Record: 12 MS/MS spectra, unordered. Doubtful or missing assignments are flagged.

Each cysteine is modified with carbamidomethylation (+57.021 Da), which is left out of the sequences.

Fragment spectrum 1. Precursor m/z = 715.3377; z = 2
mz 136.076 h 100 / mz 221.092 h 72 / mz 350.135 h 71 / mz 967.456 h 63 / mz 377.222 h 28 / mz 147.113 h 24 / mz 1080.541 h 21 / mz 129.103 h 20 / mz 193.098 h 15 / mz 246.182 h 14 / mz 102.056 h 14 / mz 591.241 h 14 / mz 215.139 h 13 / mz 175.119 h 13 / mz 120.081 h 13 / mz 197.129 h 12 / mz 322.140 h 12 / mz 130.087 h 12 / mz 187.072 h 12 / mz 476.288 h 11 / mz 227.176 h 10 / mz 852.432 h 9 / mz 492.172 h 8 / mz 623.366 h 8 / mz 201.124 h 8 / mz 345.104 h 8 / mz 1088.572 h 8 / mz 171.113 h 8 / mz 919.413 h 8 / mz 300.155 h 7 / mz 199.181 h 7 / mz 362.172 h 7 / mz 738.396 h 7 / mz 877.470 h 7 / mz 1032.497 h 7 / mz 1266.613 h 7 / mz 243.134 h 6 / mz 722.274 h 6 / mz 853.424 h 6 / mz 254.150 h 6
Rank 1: YGEIN(deam)NDFVMVK, more likely than not; YGEINN(deam)DFVMVK, less likely
The fragments leave the site open.
Matched peaks (best match): 102.056 -> imm(E), 120.081 -> imm(F), 129.103 -> y1-H2O, 130.087 -> y1-NH3, 136.076 -> imm(Y), 147.113 -> y1, 187.072 -> GE internal, 193.098 -> a2, 215.139 -> EI-CO internal, 221.092 -> b2, 243.134 -> EI internal, 246.182 -> y2, 300.155 -> GEI internal, 322.140 -> a3, 345.104 -> N(deam)ND internal, 350.135 -> b3, 362.172 -> DFV internal, 377.222 -> y3, 476.288 -> y4, 492.172 -> N(deam)NDF internal, 623.366 -> y5, 852.432 -> y7, 967.456 -> y8, 1080.541 -> y9, 1266.613 -> y11

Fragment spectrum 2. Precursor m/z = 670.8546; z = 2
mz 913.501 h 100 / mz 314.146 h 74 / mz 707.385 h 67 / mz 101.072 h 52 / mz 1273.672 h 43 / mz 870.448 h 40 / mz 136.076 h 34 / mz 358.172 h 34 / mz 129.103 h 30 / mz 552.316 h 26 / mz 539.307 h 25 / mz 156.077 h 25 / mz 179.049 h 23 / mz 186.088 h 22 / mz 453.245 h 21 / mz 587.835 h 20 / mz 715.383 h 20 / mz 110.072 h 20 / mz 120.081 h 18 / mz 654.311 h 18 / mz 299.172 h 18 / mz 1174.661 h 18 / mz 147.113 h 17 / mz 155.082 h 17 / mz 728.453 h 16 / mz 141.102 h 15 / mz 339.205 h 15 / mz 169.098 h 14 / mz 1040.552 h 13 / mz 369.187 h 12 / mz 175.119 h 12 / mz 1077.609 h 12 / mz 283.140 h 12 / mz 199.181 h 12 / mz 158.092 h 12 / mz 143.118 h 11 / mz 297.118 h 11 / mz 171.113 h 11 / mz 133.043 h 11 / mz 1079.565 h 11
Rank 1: ATQGIYPLQNVH, almost certain
Modified residues: none
Termini: one end was not made by the enzyme
Matched peaks: 101.072 -> imm(Q), 110.072 -> imm(H), 136.076 -> imm(Y), 155.082 -> b2-H2O, 156.077 -> y1, 283.140 -> b3-H2O, 299.172 -> QGI internal, 339.205 -> PLQ internal, 358.172 -> b4, 369.187 -> y3, 453.245 -> b5-H2O, 552.316 -> PLQNV internal, 707.385 -> y6, 870.448 -> y7, 1040.552 -> y9

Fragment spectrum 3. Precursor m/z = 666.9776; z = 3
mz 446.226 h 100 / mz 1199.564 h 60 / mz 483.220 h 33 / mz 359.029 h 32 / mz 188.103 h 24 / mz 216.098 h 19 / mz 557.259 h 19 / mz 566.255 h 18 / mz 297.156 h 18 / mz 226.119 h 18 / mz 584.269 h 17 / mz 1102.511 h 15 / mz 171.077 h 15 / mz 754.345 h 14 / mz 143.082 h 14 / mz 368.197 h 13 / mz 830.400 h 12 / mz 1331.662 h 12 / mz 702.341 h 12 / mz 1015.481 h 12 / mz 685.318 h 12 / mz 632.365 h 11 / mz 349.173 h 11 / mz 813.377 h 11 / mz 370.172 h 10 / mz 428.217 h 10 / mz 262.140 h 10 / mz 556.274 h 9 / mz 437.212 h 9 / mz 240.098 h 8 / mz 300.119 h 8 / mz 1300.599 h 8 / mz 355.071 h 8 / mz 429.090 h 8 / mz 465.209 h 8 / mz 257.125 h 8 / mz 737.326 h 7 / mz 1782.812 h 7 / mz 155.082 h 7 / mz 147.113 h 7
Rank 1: NTPGAAADTPSGQQQQPSDK isolated at M+1, almost certain
Modified residues: none
Matched peaks: 143.082 -> AA internal, 147.113 -> y1, 155.082 -> PG internal, 188.103 -> a2, 216.098 -> b2, 226.119 -> QP internal, 257.125 -> QQ internal, 262.140 -> y2, 297.156 -> PGAA internal, 300.119 -> PSD internal, 349.173 -> y3, 370.172 -> b4, 428.217 -> y4-H2O, 446.226 -> y4, 483.220 -> PGAAAD internal, 556.274 -> y5-H2O, 557.259 -> y5-NH3, 566.255 -> b7-NH3, 685.318 -> y6-NH3, 702.341 -> y6, 813.377 -> y7-NH3, 830.400 -> y7, 1015.481 -> y9, 1102.511 -> y10, 1199.564 -> y11, 1782.812 -> y18

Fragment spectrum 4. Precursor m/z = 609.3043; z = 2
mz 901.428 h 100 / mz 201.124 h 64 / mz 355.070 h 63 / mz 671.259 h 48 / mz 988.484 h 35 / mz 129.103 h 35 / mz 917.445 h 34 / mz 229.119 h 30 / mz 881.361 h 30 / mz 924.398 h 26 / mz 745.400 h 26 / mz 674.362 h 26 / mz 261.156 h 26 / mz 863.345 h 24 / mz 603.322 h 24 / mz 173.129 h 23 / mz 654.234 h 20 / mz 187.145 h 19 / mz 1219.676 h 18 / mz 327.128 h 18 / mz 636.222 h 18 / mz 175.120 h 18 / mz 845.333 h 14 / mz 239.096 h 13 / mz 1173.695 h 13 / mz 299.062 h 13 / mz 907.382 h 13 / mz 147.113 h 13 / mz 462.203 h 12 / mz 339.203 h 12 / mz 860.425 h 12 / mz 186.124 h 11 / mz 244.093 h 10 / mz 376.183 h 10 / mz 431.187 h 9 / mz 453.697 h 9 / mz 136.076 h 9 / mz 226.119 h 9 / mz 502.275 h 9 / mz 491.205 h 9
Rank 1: DIAGDAATNAAAR isolated at M+1, almost certain
Modified residues: none
Matched peaks: 175.120 -> y1, 201.124 -> a2, 229.119 -> b2, 244.093 -> AGD internal, 502.275 -> y5, 603.322 -> y6, 674.362 -> y7, 745.400 -> y8, 860.425 -> y9, 917.445 -> y10, 988.484 -> y11

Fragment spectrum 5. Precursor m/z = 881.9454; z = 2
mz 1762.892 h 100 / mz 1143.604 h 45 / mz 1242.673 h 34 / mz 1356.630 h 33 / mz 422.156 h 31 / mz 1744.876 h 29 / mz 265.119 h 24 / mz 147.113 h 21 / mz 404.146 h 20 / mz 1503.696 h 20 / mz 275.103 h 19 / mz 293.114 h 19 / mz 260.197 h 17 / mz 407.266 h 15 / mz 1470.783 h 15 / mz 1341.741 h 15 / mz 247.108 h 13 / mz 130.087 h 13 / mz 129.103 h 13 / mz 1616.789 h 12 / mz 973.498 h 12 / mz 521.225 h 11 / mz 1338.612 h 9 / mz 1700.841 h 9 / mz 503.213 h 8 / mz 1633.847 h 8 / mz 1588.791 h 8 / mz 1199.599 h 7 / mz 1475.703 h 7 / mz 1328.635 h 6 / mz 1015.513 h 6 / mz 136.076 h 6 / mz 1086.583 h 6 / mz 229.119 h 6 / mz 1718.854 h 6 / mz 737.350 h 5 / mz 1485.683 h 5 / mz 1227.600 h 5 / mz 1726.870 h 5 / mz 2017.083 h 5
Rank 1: EYEVVGLSTNIEFLK plus a sodium ion in place of a proton (+21.982 Da), site not determined, highly likely
Matched peaks: 129.103 -> y1-H2O, 130.087 -> y1-NH3, 136.076 -> imm(Y), 147.113 -> y1, 229.119 -> EV internal, 260.197 -> y2, 265.119 -> a2, 275.103 -> b2-H2O, 293.114 -> b2, 404.146 -> b3-H2O, 407.266 -> y3, 422.156 -> b3, 503.213 -> b4-H2O, 521.225 -> b4, 973.498 -> y8, 1086.583 -> y9, 1143.604 -> y10, 1242.673 -> y11, 1328.635 -> a12, 1338.612 -> b12-H2O, 1341.741 -> y12, 1356.630 -> b12, 1470.783 -> y13, 1475.703 -> a13, 1485.683 -> b13-H2O, 1503.696 -> b13, 1588.791 -> a14, 1616.789 -> b14, 1633.847 -> y14, 1762.892 -> parent

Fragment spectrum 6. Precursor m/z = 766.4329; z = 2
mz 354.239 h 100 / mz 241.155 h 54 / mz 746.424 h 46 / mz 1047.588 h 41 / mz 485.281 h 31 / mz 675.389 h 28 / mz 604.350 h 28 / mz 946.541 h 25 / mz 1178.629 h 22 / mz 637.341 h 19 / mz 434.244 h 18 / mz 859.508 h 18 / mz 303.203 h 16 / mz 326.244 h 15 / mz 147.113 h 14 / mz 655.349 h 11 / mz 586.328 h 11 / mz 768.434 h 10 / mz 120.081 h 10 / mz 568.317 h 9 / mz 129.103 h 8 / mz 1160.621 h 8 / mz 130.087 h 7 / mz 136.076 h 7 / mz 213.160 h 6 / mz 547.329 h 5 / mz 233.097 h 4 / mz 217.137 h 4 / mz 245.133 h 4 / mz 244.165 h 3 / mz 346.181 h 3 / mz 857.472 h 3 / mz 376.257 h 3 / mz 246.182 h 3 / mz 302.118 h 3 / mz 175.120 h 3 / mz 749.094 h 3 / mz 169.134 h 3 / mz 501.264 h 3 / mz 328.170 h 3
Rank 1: (fo)-VILMTSIAAGLMGVK, highly likely
Modified residues: formylation on the N-terminus
Matched peaks: 129.103 -> y1-H2O, 130.087 -> y1-NH3, 147.113 -> y1, 213.160 -> a2, 217.137 -> LM-CO internal, 233.097 -> MT internal, 241.155 -> b2, 245.133 -> LM internal, 246.182 -> y2, 303.203 -> y3, 326.244 -> a3, 328.170 -> LMT-H2O internal, 346.181 -> LMT internal, 354.239 -> b3, 434.244 -> y4, 485.281 -> b4, 547.329 -> y5, 568.317 -> b5-H2O, 586.328 -> b5, 604.350 -> y6, 655.349 -> b6-H2O, 675.389 -> y7, 746.424 -> y8, 768.434 -> b7-H2O, 859.508 -> y9, 946.541 -> y10, 1047.588 -> y11, 1160.621 -> y12-H2O, 1178.629 -> y12

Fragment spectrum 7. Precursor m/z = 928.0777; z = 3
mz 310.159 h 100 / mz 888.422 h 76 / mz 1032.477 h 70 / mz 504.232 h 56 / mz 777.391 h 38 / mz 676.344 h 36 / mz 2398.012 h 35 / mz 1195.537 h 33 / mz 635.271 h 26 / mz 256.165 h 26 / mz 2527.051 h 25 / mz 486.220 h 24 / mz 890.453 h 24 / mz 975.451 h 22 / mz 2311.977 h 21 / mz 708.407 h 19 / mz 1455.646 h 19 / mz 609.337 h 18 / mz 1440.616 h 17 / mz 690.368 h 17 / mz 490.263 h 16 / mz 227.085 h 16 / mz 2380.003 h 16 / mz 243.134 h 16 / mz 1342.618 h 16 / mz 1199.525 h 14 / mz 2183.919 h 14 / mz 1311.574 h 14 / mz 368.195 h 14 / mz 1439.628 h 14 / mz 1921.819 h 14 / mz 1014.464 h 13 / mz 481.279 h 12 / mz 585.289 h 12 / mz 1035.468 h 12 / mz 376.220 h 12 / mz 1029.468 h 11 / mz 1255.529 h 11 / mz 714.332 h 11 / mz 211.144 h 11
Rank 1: AALESGANFWNAGEFYGSPDWNTQK with a sodium ion in place of a proton (+21.982 Da); the site is not settled, highly likely
Matched peaks: 243.134 -> LE internal, 256.165 -> b3, 376.220 -> y3, 490.263 -> y4, 676.344 -> y5, 714.332 -> b8, 888.422 -> y7, 975.451 -> y8, 1014.464 -> y9-H2O, 1029.468 -> b10-H2O, 1032.477 -> y9, 1195.537 -> y10, 1199.525 -> y21++, 1255.529 -> y22-NH3++, 1311.574 -> y23-H2O++, 1342.618 -> y11, 1440.616 -> b14, 1921.819 -> y16, 2380.003 -> y21-H2O, 2398.012 -> y21, 2527.051 -> y22

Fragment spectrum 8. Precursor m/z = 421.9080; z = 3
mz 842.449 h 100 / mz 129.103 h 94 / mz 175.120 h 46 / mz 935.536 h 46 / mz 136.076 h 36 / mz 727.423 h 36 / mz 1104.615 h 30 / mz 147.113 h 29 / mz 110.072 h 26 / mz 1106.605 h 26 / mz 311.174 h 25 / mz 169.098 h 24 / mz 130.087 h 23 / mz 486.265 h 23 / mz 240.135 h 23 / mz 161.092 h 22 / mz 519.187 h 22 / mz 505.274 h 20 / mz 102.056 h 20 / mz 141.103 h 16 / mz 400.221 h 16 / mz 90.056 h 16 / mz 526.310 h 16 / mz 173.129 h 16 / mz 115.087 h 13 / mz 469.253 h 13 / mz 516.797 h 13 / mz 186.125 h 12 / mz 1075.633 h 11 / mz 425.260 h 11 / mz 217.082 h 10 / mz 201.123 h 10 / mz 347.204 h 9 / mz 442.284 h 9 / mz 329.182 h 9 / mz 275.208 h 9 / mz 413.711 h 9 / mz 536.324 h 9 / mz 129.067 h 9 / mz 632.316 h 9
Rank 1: KAEAPKPAAAPAAA, highly likely
Modified residues: none
Termini: one end was not made by the enzyme
Matched peaks: 90.056 -> y1, 102.056 -> imm(E), 161.092 -> y2, 240.135 -> b5-H2O++, 311.174 -> b3-H2O, 329.182 -> b3, 400.221 -> b4, 516.797 -> b11++, 935.536 -> b10

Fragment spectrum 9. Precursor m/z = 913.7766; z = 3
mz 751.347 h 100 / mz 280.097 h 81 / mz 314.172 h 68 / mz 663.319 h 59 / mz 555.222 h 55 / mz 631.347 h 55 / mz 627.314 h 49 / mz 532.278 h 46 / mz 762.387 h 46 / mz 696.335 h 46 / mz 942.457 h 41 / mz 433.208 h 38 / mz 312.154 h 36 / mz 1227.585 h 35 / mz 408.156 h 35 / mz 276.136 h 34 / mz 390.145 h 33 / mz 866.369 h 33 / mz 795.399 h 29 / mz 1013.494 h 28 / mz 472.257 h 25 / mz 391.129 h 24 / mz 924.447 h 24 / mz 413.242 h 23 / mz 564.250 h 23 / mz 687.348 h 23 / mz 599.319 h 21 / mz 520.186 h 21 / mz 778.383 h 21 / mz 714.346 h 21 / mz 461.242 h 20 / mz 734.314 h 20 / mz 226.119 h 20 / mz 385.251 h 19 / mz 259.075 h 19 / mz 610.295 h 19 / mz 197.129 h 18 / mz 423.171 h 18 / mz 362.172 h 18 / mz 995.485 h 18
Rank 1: VVDVFAMPQSGTGVSVEAVDPVFQM(ox)N, highly likely
Modified residues: oxidation on M25
Termini: one end was not made by the enzyme
Matched peaks: 280.097 -> y2, 312.154 -> VDP internal, 314.172 -> b3, 362.172 -> DVF internal, 390.145 -> y3-H2O, 391.129 -> y3-NH3, 408.156 -> y3, 413.242 -> b4, 423.171 -> FQM(ox) internal, 433.208 -> DVFA internal, 461.242 -> VDVF internal, 472.257 -> PVFQ internal, 555.222 -> y4, 631.347 -> b6, 687.348 -> y6-CH4SO, 734.314 -> y6-NH3, 751.347 -> y6, 762.387 -> b7, 866.369 -> y7

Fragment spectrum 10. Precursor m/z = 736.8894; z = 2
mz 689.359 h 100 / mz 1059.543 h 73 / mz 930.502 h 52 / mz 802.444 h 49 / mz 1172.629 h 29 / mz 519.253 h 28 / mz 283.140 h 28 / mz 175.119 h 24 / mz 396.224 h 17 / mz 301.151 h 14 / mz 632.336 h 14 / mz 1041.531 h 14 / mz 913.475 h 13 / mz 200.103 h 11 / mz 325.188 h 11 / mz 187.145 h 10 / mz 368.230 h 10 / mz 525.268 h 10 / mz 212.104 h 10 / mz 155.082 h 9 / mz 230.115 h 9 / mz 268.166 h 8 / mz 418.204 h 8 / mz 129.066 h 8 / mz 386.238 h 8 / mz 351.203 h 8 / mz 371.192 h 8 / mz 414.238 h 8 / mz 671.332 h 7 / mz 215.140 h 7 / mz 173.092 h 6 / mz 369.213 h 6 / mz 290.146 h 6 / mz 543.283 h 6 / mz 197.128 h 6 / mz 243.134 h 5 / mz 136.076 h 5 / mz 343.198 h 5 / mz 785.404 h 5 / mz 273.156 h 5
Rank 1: AGATLEQLGLTQDR, almost certain
Modified residues: none
Termini: one end was not made by the enzyme
Matched peaks: 129.066 -> b2, 155.082 -> AT-H2O internal, 173.092 -> AT internal, 175.119 -> y1, 187.145 -> TL-CO internal, 197.128 -> TL-H2O internal, 200.103 -> b3, 212.104 -> TQ-H2O internal, 215.140 -> TL internal, 230.115 -> TQ internal, 243.134 -> LE internal, 273.156 -> a4, 283.140 -> b4-H2O, 290.146 -> y2, 301.151 -> b4, 325.188 -> LTQ-H2O internal, 343.198 -> LTQ internal, 371.192 -> LEQ internal, 386.238 -> a5, 396.224 -> b5-H2O, 414.238 -> b5, 418.204 -> y3, 519.253 -> y4, 525.268 -> b6-H2O, 543.283 -> b6, 632.336 -> y5, 671.332 -> b7, 689.359 -> y6, 802.444 -> y7, 913.475 -> y8-NH3, 930.502 -> y8, 1041.531 -> y9-H2O, 1059.543 -> y9, 1172.629 -> y10

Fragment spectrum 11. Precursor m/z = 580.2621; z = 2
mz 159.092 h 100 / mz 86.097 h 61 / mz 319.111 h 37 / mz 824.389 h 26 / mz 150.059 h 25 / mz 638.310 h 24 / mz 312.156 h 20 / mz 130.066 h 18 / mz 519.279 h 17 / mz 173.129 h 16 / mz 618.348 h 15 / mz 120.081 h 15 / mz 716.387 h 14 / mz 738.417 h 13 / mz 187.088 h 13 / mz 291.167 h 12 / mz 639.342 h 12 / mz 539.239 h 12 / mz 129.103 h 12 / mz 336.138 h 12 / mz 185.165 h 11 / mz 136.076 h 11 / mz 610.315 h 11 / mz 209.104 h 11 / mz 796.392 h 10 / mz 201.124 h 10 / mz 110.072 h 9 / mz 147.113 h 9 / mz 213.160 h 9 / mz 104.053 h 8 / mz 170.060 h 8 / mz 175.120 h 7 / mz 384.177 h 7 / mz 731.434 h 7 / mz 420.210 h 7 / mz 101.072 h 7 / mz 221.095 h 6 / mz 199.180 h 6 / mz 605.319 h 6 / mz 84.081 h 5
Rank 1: HAIGCVWWM, almost certain
Modified residues: only the fixed ones
Termini: one end was not made by the enzyme
Matched peaks: 86.097 -> imm(L/I), 104.053 -> imm(M), 110.072 -> imm(H), 150.059 -> y1, 159.092 -> imm(W), 209.104 -> b2, 336.138 -> y2, 539.239 -> b5, 610.315 -> a6, 638.310 -> b6, 796.392 -> a7, 824.389 -> b7

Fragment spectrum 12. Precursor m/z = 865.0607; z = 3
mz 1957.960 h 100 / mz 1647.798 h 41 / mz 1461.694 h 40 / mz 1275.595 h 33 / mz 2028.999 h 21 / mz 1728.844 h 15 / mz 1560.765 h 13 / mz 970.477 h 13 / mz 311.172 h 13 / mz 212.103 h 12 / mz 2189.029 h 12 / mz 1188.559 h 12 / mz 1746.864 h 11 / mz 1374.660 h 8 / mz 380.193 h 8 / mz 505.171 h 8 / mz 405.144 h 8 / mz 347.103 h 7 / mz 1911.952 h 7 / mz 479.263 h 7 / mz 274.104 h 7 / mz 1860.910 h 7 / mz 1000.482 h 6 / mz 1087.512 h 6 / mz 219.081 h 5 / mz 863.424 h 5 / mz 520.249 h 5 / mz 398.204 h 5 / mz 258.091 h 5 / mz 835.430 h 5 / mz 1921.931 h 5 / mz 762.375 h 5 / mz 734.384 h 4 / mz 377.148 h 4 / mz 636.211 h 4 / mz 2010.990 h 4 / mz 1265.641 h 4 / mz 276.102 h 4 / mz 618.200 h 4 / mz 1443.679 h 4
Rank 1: MSGECAPNVSVSVSTSHTT(fo)ISGGGSR, about even; MSGECAPNVSVSVSTSHT(fo)TISGGGSR, less likely
The fragments leave the site open.
Matched peaks (best match): 212.103 -> PN internal, 219.081 -> b2, 258.091 -> b3-H2O, 274.104 -> SGE internal, 276.102 -> b3, 311.172 -> PNV internal, 347.103 -> GEC internal, 377.148 -> a4, 398.204 -> PNVS internal, 405.144 -> b4, 520.249 -> y6, 618.200 -> b6-H2O, 636.211 -> b6, 762.375 -> y8, 863.424 -> y9, 970.477 -> y20-H2O++, 1000.482 -> y10, 1087.512 -> y11, 1188.559 -> y12, 1275.595 -> y13, 1374.660 -> y14, 1443.679 -> y15-H2O, 1461.694 -> y15, 1560.765 -> y16, 1647.798 -> y17, 1728.844 -> y18-H2O, 1746.864 -> y18, 1860.910 -> y19, 1957.960 -> y20, 2010.990 -> y21-H2O, 2028.999 -> y21, 2189.029 -> y22

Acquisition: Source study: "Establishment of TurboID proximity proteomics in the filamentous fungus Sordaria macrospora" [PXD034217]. Sample: Sordaria macrospora. The study establishes TurboID-based proximity labeling (BioID) in the filamentous fungus Sordaria macrospora, using the STRIPAK complex interactor SCI1 as bait. Four biological replicates of a deletion strain complemented with SCI1-TurboID and four of a control strain expressing free TurboID were biotin-boosted, and biotinylated proteins were affinity-enriched and quantified label-free. Proteolytic enzyme: trypsin. Tandem mass spectra were obtained on Q Exactive HF. The peak lists were processed by MaxQuant, which moves fragments of known charge to their 1+ m/z.